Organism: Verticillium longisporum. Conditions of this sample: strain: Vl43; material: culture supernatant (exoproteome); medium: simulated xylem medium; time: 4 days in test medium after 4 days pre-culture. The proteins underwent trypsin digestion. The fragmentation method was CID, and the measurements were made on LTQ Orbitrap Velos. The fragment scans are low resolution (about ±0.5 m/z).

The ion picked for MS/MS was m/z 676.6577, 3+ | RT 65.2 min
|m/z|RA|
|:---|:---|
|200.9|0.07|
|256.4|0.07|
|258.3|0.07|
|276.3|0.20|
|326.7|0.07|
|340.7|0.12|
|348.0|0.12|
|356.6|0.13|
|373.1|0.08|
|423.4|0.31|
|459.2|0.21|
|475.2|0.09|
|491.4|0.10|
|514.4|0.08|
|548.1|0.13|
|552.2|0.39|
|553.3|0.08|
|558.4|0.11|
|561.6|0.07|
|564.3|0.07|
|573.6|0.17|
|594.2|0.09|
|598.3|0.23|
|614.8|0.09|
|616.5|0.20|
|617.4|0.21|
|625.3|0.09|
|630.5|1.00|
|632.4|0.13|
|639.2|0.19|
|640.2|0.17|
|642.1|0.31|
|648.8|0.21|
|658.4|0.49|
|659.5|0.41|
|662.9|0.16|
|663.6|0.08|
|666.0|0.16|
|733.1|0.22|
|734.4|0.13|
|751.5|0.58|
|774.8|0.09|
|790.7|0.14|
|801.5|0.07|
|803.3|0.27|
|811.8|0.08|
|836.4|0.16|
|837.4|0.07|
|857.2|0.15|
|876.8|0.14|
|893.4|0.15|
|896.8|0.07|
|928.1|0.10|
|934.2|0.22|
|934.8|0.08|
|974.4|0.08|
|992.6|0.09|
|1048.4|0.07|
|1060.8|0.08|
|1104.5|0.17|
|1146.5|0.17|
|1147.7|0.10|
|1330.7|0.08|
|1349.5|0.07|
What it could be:
* M(+15.99)SLVMAWVETIAQEM(+15.99)TR, tentative
* MSLVM(+15.99)AWVETIAQEM(+15.99)TR, tentative
Same sequence; the site is what is uncertain.
Measured neutral mass: 2026.951 Da
Labelled peaks (best match): 276.3 y_2; 423.4 y_3; 552.2 y_4; 340.7 y_5^2; 751.5 y_6; 548.1 y_9^2; 348.0 b_3; 639.2 b_11^2; 803.3 b_14^2; 876.8 b_15^2; 258.3 y_2-18; 1146.5 b_10-18; 630.5 b_11-18^2; 1330.7 b_12-18; 666.0 b_12-18^2; 553.3 y_4 iso1